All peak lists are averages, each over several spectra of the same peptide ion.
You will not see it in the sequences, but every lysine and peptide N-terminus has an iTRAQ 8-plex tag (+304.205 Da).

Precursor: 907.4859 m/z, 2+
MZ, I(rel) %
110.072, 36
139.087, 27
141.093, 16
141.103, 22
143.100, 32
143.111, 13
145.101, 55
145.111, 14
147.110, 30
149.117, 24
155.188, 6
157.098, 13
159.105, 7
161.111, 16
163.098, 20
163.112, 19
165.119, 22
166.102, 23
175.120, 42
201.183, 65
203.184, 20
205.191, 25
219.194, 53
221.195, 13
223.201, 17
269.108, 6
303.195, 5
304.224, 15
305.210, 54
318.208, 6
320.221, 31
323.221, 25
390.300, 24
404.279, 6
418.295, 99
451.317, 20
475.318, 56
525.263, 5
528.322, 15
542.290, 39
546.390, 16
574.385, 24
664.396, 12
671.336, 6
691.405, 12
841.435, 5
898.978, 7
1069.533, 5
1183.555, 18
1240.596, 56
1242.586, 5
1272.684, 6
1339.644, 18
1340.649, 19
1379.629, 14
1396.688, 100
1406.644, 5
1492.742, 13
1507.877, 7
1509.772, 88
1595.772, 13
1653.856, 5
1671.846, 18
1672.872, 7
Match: IGVGGGGGNAVEHMVR
Confidence in the match: confident
Modifications: only the fixed ones
Elemental formula: C69[13C]7H128N25[15N]O23S
Backbone bonds with an ion: 9 of 15
Fragment annotation: y1 175.120, y4 542.290, y5 671.336, y7 841.435, y10 1069.533, y12 1183.555, y13 1240.596, y14 1339.644, y15 1396.688, b1 418.295, b2 475.318, b3 574.385, b12 1272.684, y4-NH3 525.263, y15-NH3 1379.629, a1 390.300, a3 546.390, parent-NH3^2 898.978, Imm-H 110.072, cleaved tag 305.210, y14 isotope 1340.649

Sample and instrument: The sample under study is from Escherichia coli. These are HCD spectra.